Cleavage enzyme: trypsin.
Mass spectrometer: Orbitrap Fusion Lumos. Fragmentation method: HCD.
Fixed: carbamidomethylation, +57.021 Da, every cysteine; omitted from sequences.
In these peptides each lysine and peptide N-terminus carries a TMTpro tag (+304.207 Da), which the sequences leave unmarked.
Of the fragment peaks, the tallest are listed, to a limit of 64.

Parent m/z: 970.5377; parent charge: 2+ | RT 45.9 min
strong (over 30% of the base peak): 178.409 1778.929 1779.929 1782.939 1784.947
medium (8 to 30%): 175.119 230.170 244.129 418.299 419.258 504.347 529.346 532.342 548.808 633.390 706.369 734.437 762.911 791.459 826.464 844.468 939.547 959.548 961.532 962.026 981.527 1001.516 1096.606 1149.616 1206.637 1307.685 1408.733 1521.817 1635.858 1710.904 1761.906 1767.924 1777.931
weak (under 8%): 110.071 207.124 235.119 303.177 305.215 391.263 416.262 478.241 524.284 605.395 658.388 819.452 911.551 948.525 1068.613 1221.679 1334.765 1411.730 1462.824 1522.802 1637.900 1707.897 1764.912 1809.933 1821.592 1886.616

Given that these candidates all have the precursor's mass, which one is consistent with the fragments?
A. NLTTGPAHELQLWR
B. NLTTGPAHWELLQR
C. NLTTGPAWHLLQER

B, i.e. NLTTGPAHWELLQR.

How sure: confident, 99%
What each peak is:
mz,ion
110.071,imm. H
175.119,y(1)
303.177,y(2)
305.215,cleaved tag
391.263,a(1)
416.262,y(3)
419.258,b(1)
504.347,a(2)
529.346,y(4)
532.342,b(2)
548.808,b(8)^2
605.395,a(3)
633.390,b(3)
658.388,y(5)
706.369,b(10)^2
734.437,b(4)
762.911,b(11)^2
791.459,b(5)
819.452,b(12)^2
826.464,y(6)-H2O
844.468,y(6)
959.548,b(7)
961.532,prec-H2O^2
962.026,prec-NH3^2
981.527,y(7)
1068.613,a(8)
1096.606,b(8)
1149.616,y(9)
1206.637,y(10)
1307.685,y(11)
1408.733,y(12)
1411.730,b(10)
1521.817,y(13)
1637.900,b(12)